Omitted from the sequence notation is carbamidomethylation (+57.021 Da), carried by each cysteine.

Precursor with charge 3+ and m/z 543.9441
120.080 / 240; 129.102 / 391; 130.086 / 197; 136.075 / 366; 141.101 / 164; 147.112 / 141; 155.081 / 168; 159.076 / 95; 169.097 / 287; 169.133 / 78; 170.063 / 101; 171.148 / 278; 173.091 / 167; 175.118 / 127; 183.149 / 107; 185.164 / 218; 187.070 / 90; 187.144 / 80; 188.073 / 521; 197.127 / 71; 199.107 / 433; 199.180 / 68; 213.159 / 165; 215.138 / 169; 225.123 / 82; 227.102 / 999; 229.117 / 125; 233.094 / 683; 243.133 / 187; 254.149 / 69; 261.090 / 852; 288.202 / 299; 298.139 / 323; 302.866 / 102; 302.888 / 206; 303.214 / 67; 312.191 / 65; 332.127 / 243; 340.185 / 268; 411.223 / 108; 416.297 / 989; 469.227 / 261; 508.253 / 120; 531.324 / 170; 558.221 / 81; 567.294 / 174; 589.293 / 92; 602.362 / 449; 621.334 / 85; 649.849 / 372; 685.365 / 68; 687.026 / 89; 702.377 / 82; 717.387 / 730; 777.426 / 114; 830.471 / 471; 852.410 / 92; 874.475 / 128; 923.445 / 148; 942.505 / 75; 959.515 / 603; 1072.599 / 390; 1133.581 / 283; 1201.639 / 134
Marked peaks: 147.112 is y1 +K | 303.214 is y2 +R | 416.297 is y3 +L | 531.324 is y4 +D | 602.362 is y5 +A | 717.387 is y6 +D | 830.471 is y7 +L | 959.515 is y8 +E | 1072.599 is y9 +I | 1201.639 is y10 +E | 649.849 is y11 2+ +P | 685.365 is y12 2+ +A | 261.090 is b2 +ME | 332.127 is b3 +A | 558.221 is b5 +PE | 129.102 is y1-H2O | 130.086 is y1-NH3 | 233.094 is a2 | 141.101 is internal AP-CO | 159.076 is internal DA-CO | 169.097 is internal AP | 187.070 is internal DA | 199.107 is internal PE-CO | 215.138 is internal EI-CO | 225.123 is internal EI-H2O | 227.102 is internal PE | 229.117 is internal LD | 243.133 is internal EI | 298.139 is internal EAP | 340.185 is internal PEI | 411.223 is internal APEI | 469.227 is internal PEIE
Sequences that fit:
* MEAPEIELDADLRK, probability 0.99
Calculated mass: 1628.8080 Da | Error: +1.5 ppm | Intensity explained: 68% | Bond coverage: 12 of 13 | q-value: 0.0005 | From protein: Titin (Ttn, A2ASS6) | Position in protein: 26891-26904 | Protein's organism: Mus musculus | Measured neutral mass: 1628.810 Da

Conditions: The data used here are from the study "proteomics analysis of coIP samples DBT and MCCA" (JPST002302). organism=Mus musculus. Recorded for this sample: treatment: anti-DBT antibody pull-down. The proteins were cleaved with trypsin. Instrument used: Q Exactive. Fragmentation used: HCD.